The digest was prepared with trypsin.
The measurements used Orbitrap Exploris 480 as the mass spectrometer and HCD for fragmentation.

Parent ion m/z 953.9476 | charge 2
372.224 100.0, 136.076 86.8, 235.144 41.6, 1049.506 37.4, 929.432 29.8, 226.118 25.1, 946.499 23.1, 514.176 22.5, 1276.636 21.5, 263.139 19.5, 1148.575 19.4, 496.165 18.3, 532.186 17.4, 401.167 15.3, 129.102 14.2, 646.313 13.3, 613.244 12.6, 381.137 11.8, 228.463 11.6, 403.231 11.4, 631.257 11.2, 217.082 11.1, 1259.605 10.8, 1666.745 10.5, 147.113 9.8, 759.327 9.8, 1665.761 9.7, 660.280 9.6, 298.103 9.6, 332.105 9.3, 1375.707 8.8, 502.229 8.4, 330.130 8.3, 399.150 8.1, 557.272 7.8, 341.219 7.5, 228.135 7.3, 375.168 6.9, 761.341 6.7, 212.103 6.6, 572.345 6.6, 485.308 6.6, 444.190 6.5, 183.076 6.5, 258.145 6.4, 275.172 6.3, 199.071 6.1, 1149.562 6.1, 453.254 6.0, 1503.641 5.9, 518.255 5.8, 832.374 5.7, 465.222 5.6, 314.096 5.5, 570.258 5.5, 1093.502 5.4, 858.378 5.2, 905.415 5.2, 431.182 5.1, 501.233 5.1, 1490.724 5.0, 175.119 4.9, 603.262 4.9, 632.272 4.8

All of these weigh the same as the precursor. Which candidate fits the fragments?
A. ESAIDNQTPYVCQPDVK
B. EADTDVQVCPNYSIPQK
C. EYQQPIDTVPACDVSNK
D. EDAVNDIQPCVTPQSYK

B fits best. b and y ions matched in the spectrum: 3 for A, 14 for B, 1 for C and 1 for D.

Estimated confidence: near certain, 99%
Peak assignments: y1-H2O = 129.102, imm(Y) = 136.076, y1 = 147.113, b2-H2O = 183.076, DT-H2O internal = 199.071, PN internal = 212.103, DT internal = 217.082, PQ internal = 226.118, VQ internal = 228.135, y2-NH3 = 258.145, y2 = 275.172, b3-H2O = 298.103, y3 = 372.224, PNY internal = 375.168, b4-H2O = 399.150, y4 = 485.308, b5-H2O = 514.176, b5 = 532.186, y5 = 572.345, a6 = 603.262, b6-H2O = 613.244, b6 = 631.257, b8 = 858.378, y8 = 946.499, y9 = 1049.506, y10 = 1148.575, y11-NH3 = 1259.605, y11 = 1276.636, y12 = 1375.707, y13 = 1490.724
Probable second peptide in the scan: VYYDGTVEQHPFGEAAYPADGADAGQK, charge 3, m/z 952.76; its peaks: b2 = 263.139, y4 = 403.231, y5 = 518.255, y7 = 646.313, y8 = 761.341, y9 = 832.374, y10 = 929.432